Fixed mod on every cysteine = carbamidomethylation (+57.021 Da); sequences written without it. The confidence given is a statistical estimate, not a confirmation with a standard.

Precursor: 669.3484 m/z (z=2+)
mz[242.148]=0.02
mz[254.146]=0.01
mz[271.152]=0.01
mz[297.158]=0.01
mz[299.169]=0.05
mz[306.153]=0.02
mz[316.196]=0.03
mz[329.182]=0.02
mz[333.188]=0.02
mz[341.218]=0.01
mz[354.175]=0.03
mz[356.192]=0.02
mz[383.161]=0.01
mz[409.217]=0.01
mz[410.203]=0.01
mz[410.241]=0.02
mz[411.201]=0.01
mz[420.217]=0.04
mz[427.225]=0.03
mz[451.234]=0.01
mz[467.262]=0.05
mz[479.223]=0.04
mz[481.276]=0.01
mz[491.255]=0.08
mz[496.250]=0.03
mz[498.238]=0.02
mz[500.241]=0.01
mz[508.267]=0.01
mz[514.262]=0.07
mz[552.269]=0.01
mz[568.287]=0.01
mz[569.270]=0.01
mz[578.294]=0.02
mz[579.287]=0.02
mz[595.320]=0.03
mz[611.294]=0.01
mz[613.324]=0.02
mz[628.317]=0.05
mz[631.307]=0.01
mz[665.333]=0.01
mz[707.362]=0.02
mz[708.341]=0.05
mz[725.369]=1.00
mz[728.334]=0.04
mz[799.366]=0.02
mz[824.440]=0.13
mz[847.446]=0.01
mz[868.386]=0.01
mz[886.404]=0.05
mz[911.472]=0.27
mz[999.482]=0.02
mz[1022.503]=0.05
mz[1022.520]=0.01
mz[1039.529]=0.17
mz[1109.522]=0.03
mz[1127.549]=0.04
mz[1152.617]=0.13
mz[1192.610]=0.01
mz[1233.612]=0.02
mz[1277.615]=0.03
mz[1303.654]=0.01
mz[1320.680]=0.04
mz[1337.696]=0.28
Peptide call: ANLQSVPHASASR
Match confidence: confident
Modifications: none; Mass error: -1.9 ppm; Bond coverage: 9 of 12; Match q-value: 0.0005; Protein: Apolipoprotein L1 (APOL1, O14791); Protein positions: 291-303; Neutral mass: 1336.682 Da; Order taken from the database: A1-N2, A11-R13
Peak assignments: 242.148 is internal LQ | 299.169 is b3 | 306.153 is y6-NH3^2 | 329.182 is internal LQS | 333.188 is y3 | 356.192 is internal NLQ | 409.217 is b4-H2O | 410.203 is b4-NH3 | 420.217 is y4 | 427.225 is b4 | 451.234 is b9-NH3^2 | 491.255 is y5 | 496.250 is b5-H2O | 514.262 is b5 | 568.287 is y11-NH3^2 | 595.320 is b6-H2O | 611.294 is y6-NH3 | 613.324 is b6 | 628.317 is y6 | 707.362 is y7-H2O | 708.341 is y7-NH3 | 725.369 is y7 | 824.440 is y8 | 847.446 is b8 | 911.472 is y9 | 1022.503 is y10-NH3 | 1039.529 is y10 | 1152.617 is y11 | 1337.696 is parent

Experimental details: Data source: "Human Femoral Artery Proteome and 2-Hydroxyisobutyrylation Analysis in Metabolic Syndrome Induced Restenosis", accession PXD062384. Sample species: Homo sapiens. Protein digestion was performed with trypsin. MS instrument: timsTOF Pro. Processing: isotope clusters collapsed and converted to charge 1; other peaks left as measured.